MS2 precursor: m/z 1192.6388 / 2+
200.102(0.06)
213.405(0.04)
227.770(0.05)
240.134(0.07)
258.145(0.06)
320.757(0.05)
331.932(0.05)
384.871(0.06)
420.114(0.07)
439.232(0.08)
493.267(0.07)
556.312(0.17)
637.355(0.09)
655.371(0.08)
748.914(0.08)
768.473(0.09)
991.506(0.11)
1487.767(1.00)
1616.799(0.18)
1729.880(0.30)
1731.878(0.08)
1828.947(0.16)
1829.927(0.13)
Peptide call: AQASVVVLEPGTIQTSVQEVNSK 90%
PTMs: none | Share of listed intensity explained: 78% | Protein's organism: Mus musculus | Residues the ladder does not order: A1-Q2, A3-V6, P10-Q14, T15-K23
Marked peaks: 991.506 [y9], 1487.767 [y14], 1616.799 [y15], 1729.880 [y16], 1828.947 [y17], 200.102 [b2], 556.312 [b6], 655.371 [b7], 768.473 [b8], 439.232 [b5-H2O], 637.355 [b7-H2O], 240.134 [internal ASV-H2O], 258.145 [internal ASV]

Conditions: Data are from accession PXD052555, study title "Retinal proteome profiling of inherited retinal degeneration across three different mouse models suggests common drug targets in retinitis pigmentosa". Origin (species): Mus musculus. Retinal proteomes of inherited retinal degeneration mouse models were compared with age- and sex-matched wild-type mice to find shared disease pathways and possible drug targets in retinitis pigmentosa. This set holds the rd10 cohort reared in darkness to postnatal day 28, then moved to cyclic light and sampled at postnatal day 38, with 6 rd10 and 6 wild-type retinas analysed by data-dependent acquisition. Experimental condition: material: retina; genotype: wild type; health: healthy; time: postnatal day 38; setting: dark rearing to postnatal day 28, then cyclic light rearing for 9 days; sex: male. Proteolysis: trypsin. Fragmentation: HCD; instrument: Q Exactive.